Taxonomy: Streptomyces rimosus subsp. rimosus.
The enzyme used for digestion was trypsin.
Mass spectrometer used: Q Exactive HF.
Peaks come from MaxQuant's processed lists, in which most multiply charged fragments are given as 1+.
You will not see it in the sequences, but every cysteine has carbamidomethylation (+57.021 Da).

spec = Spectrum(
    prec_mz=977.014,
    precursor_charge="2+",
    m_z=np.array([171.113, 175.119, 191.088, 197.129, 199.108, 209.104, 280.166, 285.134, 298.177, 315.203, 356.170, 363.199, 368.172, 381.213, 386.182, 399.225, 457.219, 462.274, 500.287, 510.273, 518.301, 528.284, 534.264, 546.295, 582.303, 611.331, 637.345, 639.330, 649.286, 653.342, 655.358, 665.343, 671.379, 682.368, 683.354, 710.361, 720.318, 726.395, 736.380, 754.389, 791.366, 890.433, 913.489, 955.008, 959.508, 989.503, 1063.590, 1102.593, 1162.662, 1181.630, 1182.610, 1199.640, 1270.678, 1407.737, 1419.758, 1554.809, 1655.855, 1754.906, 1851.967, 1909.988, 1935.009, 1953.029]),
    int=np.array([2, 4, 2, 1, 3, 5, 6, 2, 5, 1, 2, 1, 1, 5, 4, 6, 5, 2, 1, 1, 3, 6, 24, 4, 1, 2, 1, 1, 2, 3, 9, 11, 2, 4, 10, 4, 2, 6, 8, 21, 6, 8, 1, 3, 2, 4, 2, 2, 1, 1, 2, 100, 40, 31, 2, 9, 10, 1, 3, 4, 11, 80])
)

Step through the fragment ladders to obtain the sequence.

For the precursor at m/z 977.014 in charge state 2+, the neutral mass is 1952.013 Da.

For the y series, read from the C-terminus and start from water plus a proton (19.018):
y1 175.119: +156.101 = R
y3 363.199: +188.080 = perhaps G + M, or S + T (order unknown)
y5 534.264: +171.065 = perhaps G + N (order unknown)
y6 649.286: +115.022 = D
y8 791.366: +142.080 = perhaps A + A
y9 890.433: +99.067 = V
y10 989.503: +99.070 = V
y11 1102.593: +113.090 = L/I
y12 1199.640: +97.047 = P
y13 1270.678: +71.038 = A
y14 1407.737: +137.059 = H
y15 1554.809: +147.072 = F
y16 1655.855: +101.046 = T
y18 1851.967: +196.112 = perhaps P + V (order unknown)
Step from the final y ion to the whole peptide (MH+): 101.05 = T

b ions: N-terminus first, starting mass one proton (1.007):
b2 199.108: +198.101 = perhaps P + T (order unknown)
b3 298.177: +99.069 = V
b4 399.225: +101.048 = T
b5 546.295: +147.070 = F
b6 683.354: +137.059 = H
b7 754.389: +71.035 = A
b 1063.590: +309.201 = unidentified residues
b 1162.662: +99.072 = V
b 1419.758: +257.096 = perhaps C(+57.02) + P, or E + Q (order unknown)

Between the cleavages of b 199.108 and y 1851.967, by the precursor mass: 97.05 = P

Together the steps give TPVTFHAPLVV[gap 142.080]D[gap 171.065][gap 188.080]R, with each open stretch written as its mass. Leu and Ile weigh the same, so both are written L.

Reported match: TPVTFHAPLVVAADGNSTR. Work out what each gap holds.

The gap of 142.080 is AA, calculated 142.074.
The gap of 171.065 is GN, calculated 171.064.
The gap of 188.080 is ST, calculated 188.080.
Peptide mass: 1952.012 Da (calculated).

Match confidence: 0.99
Annotation: 171.11 [a2]; 175.12 [y1]; 197.13 [int. PV]; 199.11 [b2]; 209.10 [int. HA]; 280.17 [b3-H2O]; 285.13 [int. FH]; 298.18 [b3]; 356.17 [int. FHA]; 363.20 [y3]; 368.17 [int. TFH-H2O]; 381.21 [b4-H2O]; 386.18 [int. TFH]; 399.23 [b4]; 457.22 [int. TFHA]; 518.30 [a5]; 528.28 [b5-H2O]; 534.26 [y5]; 546.30 [b5]; 582.30 [int. PVTFH]; 649.29 [y6]; 653.34 [int. PVTFHA]; 655.36 [a6]; 665.34 [b6-H2O]; 683.35 [b6]; 726.40 [a7]; 736.38 [b7-H2O]; 754.39 [b7]; 791.37 [y8]; 890.43 [y9]; 989.50 [y10]; 1063.59 [b10]; 1102.59 [y11]; 1162.66 [b11]; 1181.63 [y12-H2O]; 1182.61 [y12-NH3]; 1199.64 [y12]; 1270.68 [y13]; 1407.74 [y14]; 1419.76 [b14]; 1554.81 [y15]; 1655.86 [y16]; 1851.97 [y18]; 1953.03 [precursor]